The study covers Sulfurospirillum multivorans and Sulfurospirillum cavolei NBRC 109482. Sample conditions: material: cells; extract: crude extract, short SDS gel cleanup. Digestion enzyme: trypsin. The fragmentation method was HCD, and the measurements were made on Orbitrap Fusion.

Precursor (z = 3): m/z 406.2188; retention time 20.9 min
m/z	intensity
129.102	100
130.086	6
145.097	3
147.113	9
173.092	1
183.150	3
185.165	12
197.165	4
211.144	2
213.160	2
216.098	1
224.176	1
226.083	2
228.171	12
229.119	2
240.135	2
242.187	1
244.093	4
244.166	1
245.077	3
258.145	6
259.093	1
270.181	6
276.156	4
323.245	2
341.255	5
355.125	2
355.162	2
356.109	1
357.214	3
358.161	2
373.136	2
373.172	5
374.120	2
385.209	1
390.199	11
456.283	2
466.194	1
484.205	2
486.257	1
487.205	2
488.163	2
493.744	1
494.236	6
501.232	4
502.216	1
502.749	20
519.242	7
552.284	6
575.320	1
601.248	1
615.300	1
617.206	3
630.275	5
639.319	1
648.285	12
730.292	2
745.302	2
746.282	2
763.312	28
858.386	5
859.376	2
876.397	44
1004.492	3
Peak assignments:
* 129.102 = y1-18
* 130.086 = y1-17
* 147.113 = y1
* 185.165 = a2
* 213.160 = b2
* 216.098 = int. EN-28
* 226.083 = int. EN-18
* 228.171 = int. VK
* 229.119 = int. ID
* 242.187 = int. KI
* 244.093 = int. EN
* 245.077 = int. DE
* 258.145 = y2-18
* 259.093 = int. EE
* 276.156 = y2
* 323.245 = b3-18
* 341.255 = b3
* 355.125 = int. EEN-18
* 356.109 = int. DEE-18
* 357.214 = int. KID
* 358.161 = int. IDE
* 373.136 = int. EEN
* 373.172 = y3-17
* 374.120 = int. DEE
* 390.199 = y3
* 456.283 = int. VKID
* 486.257 = int. KIDE
* 487.205 = int. IDEE
* 488.163 = int. DEEN
* 493.744 = y8-18^2+
* 494.236 = y8-17^2+
* 501.232 = y4-18
* 502.216 = y4-17
* 502.749 = y8^2+
* 519.242 = y4
* 552.284 = y9^2+
* 630.275 = y5-18
* 648.285 = y5
* 745.302 = y6-18
* 746.282 = y6-17
* 763.312 = y6
* 858.386 = y7-18
* 859.376 = y7-17
* 876.397 = y7
* 1004.492 = y8
Candidate: IVKIDEENEK - 99%
Modified residues: none | Calculated monoisotopic mass: 1215.6347 Da | Precursor mass error: -0.1 ppm | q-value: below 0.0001 | Residues the ladder does not order: none